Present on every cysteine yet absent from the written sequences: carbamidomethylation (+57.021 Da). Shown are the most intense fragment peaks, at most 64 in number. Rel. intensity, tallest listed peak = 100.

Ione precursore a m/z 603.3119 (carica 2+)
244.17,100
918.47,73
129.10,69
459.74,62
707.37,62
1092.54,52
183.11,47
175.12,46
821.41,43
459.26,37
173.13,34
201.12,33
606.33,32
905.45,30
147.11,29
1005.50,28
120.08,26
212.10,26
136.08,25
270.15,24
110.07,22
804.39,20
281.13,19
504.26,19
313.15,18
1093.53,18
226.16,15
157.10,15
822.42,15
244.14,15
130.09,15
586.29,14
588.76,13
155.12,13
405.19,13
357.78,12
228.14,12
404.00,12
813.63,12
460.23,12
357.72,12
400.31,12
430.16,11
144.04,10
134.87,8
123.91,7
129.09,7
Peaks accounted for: 147.11 y1 | 244.17 y2 | 459.26 y4 | 606.33 y5 | 707.37 y6 | 821.41 y7 | 918.47 y8 | 459.74 y8++ | 1005.50 y9 | 1092.54 y10 | 201.12 b2 | 129.10 y1-H2O | 130.09 y1-NH3 | 226.16 y2-H2O | 804.39 y7-NH3 | 183.11 b2-H2O | 270.15 b3-H2O | 173.13 a2 | 212.10 internal-PN | 313.15 internal-PNT | 120.08 F immonium
Best candidate: ISSPNTFTNPK [99%]
Calculated mass: 1204.6088 Da
Precursor mass error: +0.4 ppm
Intensity explained: 68%
Protein match: Unconventional myosin-IXa (Myo9a, Q8C170)
Measured neutral mass: 1204.609 Da
Order not fixed by the main ion series: T8-N9

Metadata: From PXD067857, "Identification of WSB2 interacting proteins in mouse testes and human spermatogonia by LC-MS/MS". Species in the dataset: Homo sapiens and Mus musculus. Experimental condition: material: testis lysate; treatment: anti-WSB2 pull-down. Digestion enzyme: trypsin. Instrument used: Orbitrap Fusion Lumos. Note that fragments of known charge are reported as if singly charged.